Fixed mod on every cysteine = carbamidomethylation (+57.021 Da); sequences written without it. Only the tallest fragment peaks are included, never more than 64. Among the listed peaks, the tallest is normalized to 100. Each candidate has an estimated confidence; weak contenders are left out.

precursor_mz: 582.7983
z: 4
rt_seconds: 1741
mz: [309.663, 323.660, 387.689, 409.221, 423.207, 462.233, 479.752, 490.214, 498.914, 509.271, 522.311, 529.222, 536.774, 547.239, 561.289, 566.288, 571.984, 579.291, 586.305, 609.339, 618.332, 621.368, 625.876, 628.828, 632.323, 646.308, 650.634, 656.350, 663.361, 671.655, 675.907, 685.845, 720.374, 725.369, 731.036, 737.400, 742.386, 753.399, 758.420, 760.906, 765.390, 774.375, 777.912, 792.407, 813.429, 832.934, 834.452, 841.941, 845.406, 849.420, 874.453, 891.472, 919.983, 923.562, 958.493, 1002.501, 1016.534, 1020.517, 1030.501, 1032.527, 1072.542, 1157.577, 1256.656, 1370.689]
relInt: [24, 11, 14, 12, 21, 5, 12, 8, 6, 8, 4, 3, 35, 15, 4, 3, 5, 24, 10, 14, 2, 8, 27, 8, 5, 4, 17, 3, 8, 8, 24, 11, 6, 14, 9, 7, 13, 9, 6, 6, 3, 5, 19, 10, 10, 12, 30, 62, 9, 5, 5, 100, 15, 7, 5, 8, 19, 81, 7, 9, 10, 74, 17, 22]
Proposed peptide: HGTGHGVGAALNVHEGPQSISFR
Confidence: confident, 99%
Modified residues: none
Monoisotopic mass: 2327.1519 Da
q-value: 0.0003
Observed mass: 2327.164 Da
Order not fixed by the main ion series: G2-H5, S21-R23
Peak labels: y8 at 891.472 | y9 at 1020.517 | y10 at 1157.577 | y16 2+ at 841.941 | b12 2+ at 536.774 | y7 at 834.452 | y10 2+ at 579.291 | y12 at 1370.689 | b10 2+ at 423.207 | y14 2+ at 777.912 | y11 at 1256.656 | y18 2+ at 919.983 | b6 at 547.239 | b9 2+ at 387.689 | y5 at 609.339 | y13 2+ at 742.386 | y16-H2O 2+ at 832.934 | b11 2+ at 479.752 | y3 at 409.221 | y12 2+ at 685.845 | b7 2+ at 323.660 | b12 at 1072.542 | b13 2+ at 586.305 | y15 2+ at 813.429 | b10 at 845.406 | y22 3+ at 731.036 | y9-H2O at 1002.501 | y11 2+ at 628.828 | b5 at 490.214 | y6 at 737.400 | y6-NH3 at 720.374 | b16 3+ at 498.914 | b9 at 774.375 | y8-NH3 at 874.453 | b11 at 958.493 | y4 at 522.311 | b7 at 646.308 | b6-H2O at 529.222

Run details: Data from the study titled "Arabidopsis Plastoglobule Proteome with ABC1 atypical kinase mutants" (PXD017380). The sample under study is from Arabidopsis thaliana. Experimental condition: strain: Col-0; time: 2.5 weeks growth; medium: soil, 16 hour photoperiod. Digestion protease: trypsin. Tandem mass spectra were obtained on Q Exactive.